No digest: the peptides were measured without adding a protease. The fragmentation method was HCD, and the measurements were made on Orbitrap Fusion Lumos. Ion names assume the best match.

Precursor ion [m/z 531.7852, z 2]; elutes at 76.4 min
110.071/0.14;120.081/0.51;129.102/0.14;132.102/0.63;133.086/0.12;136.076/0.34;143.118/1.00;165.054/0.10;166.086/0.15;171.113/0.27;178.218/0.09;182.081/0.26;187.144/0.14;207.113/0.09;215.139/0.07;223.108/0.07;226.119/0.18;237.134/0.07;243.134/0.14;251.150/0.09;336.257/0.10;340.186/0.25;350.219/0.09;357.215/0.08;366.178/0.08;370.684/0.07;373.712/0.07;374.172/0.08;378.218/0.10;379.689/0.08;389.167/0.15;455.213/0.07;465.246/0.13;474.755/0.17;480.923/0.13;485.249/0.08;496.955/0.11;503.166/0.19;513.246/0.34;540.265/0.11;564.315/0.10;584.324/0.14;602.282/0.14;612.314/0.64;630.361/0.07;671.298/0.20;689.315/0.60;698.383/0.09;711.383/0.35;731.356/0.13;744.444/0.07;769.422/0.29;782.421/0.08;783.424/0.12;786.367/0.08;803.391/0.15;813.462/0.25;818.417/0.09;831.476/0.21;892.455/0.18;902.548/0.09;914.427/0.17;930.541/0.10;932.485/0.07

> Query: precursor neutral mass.
1061.556 Da. Working: subtract the proton mass 1.00728 from the m/z, then multiply by 2.

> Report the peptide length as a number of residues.
The peptide has 9 residues.

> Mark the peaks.
110.071 (H immonium); 120.081 (F immonium); 136.076 (Y immonium); 143.118 (a(2)); 171.113 (b(2)); 182.081 (y(1)); 350.219 (internal IHV); 366.178 (internal DIH); 465.246 (internal DIHV); 513.246 (internal FDIH); 630.361 (y(5)); 782.421 (b(7)); 892.455 (y(7))

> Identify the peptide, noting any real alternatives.
AVFDIHVVY
Match confidence: 98%
Other possibilities: none found

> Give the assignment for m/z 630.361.
m/z 630.361 is identified as y(5), representing the last 5 residues (IHVVY), charge 1+.